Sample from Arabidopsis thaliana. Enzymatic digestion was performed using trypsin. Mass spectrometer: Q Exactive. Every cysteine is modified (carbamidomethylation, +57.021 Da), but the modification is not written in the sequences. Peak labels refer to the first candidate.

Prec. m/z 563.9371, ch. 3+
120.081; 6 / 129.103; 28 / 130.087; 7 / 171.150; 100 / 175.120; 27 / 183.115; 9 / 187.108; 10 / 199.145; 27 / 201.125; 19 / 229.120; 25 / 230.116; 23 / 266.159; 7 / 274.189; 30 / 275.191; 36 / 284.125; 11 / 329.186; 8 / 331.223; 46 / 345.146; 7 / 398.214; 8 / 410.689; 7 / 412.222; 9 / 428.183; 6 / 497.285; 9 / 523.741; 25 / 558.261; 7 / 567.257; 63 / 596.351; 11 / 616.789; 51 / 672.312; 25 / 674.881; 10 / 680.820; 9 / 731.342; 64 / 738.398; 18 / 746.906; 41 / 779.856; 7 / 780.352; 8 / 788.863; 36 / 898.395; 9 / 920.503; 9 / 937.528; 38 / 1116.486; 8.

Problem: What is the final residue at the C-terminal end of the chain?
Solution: Arginine, i.e. R.

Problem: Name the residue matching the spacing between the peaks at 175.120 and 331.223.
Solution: A gap of 156.103 fits arginine (R), residue mass 156.101.

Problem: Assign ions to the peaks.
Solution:
175.120,y1
331.223,y2
410.689,y6^2+
523.741,y8^2+
567.257,y9^2+
616.789,y10^2+
680.820,y11^2+
731.342,y12^2+
788.863,y13^2+
229.120,b2
1116.486,y9-NH3
672.312,y11-NH3^2+
779.856,y13-H2O^2+
780.352,y13-NH3^2+
201.125,a2
558.261,parent-NH3^3+
187.108,internal VS
230.116,internal TQ
329.186,internal TQV
412.222,internal QVSP

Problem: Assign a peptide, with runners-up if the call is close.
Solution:
  IDTQVSPEEMNDRR - 99%